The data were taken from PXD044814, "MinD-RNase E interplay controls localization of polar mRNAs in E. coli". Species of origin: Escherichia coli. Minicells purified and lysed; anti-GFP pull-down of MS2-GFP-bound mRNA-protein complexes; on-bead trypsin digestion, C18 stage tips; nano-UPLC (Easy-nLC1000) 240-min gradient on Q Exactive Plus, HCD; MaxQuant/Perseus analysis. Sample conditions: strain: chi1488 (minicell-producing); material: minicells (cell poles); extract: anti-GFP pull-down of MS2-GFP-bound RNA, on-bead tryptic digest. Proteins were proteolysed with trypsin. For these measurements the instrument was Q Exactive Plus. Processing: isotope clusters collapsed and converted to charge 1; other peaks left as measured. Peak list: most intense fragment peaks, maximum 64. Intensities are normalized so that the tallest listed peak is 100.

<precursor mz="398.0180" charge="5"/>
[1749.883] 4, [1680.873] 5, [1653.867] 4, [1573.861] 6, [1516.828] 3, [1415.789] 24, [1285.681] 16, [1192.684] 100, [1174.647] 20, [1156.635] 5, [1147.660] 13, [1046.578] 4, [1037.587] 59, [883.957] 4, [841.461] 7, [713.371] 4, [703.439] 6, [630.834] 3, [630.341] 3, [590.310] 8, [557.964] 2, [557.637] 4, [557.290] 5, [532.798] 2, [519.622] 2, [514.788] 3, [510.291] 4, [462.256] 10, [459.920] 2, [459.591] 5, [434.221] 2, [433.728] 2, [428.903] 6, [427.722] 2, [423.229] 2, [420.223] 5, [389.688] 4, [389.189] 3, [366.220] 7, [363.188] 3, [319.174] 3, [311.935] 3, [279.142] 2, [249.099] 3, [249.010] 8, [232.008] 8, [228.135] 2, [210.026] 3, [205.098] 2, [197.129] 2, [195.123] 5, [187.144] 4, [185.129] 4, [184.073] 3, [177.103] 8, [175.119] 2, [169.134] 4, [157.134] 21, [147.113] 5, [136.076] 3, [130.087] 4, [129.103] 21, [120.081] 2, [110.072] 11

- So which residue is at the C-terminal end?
  That is arginine (R).

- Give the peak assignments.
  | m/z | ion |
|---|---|
| 175.119 | y1 |
| 319.174 | y3 |
| 420.223 | y4 |
| 279.142 | y5++ |
| 713.371 | y7 |
| 841.461 | y8 |
| 1037.587 | y10 |
| 1174.647 | y11 |
| 1415.789 | y13 |
| 1516.828 | y14 |
| 1573.861 | y15 |
| 185.129 | b2 |
| 462.256 | y9-NH3++ |
| 510.291 | y10-H2O++ |
| 1156.635 | y11-H2O |
| 1285.681 | y12-NH3 |
| 157.134 | a2 |
| 169.134 | int PV-CO |
| 197.129 | int PV |
| 228.135 | int LN |
| 110.072 | Imm-H |

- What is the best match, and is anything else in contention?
    ALNNGTLQHPVKGVHTGSR 0.99

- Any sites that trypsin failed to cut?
  1, C-terminal to K12.

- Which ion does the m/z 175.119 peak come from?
  The ion observed at m/z 175.119 is y1. It represents the last residue (R), charge 1+.

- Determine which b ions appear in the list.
  b2.

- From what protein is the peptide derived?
  Small ribosomal subunit protein uS5 (rpsE, P0A7W3), residues 75 to 93.